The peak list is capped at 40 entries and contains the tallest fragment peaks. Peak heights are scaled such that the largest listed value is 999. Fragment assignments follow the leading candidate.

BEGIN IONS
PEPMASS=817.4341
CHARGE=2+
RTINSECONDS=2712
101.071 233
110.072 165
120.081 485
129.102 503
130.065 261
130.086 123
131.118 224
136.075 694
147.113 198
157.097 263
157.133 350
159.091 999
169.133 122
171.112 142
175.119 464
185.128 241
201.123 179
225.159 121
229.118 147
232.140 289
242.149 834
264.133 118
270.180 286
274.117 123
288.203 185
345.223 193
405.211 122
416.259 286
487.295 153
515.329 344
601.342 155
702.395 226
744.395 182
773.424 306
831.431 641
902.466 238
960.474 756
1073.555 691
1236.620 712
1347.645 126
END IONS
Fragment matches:
175.12 y1
288.20 y2
416.26 y3
515.33 y4
744.40 y6
831.43 y7
960.47 y8
1073.56 y9
1236.62 y10
157.10 b2
270.18 b3
1347.65 y11-NH3
129.10 a2
242.15 LQ internal
405.21 LQY internal
101.07 Q immonium
136.08 Y immonium
First choice: GVLQYLESNDVQIR, probability 0.99
Calculated monoisotopic mass: 1632.8471 Da
Matched intensity: 57%
Backbone bonds with an ion: 11 of 13
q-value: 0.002
Observed mass: 1632.854 Da
Order taken from the database: G1-V2, N9-D10

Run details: organism=Prorocentrum donghaiense. Recorded for this sample: material: cells (field phytoplankton); setting: coastal sea, dinoflagellate bloom area; extract: tryptic peptides, high-pH reversed-phase fraction. The digest was prepared with trypsin. Precursors were fragmented using HCD; instrument: Q Exactive HF.